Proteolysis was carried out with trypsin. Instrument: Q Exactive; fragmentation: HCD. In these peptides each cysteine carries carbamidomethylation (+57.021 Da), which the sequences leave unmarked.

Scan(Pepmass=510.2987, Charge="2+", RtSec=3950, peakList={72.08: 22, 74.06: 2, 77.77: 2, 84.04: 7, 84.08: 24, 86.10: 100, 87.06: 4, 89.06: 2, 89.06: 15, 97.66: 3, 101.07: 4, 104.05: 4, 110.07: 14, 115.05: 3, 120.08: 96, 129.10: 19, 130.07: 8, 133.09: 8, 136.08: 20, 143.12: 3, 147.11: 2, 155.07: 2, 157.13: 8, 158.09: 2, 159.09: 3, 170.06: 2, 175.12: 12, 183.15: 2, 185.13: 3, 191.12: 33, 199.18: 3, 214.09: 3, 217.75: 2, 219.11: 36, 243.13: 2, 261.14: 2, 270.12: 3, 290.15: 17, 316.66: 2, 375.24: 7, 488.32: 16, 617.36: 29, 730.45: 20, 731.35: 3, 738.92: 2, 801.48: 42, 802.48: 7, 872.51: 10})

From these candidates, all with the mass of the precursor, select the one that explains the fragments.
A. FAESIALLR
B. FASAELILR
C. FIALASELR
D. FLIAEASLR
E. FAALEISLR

Answer E: FAALEISLR. Matched b and y ions by option: 4 for A, 4 for B, 2 for C, 3 for D and 9 for E.

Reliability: almost certain
Matched peaks:
84.04 → immonium E-H2O
86.10 → immonium L/I
120.08 → immonium F
157.13 → int. AL-CO
158.09 → y(1)-NH3
175.12 → y(1)
185.13 → int. AL
191.12 → a(2)
219.11 → b(2)
243.13 → int. LE
290.15 → b(3)
375.24 → y(3)
488.32 → y(4)
617.36 → y(5)
730.45 → y(6)
801.48 → y(7)
872.51 → y(8)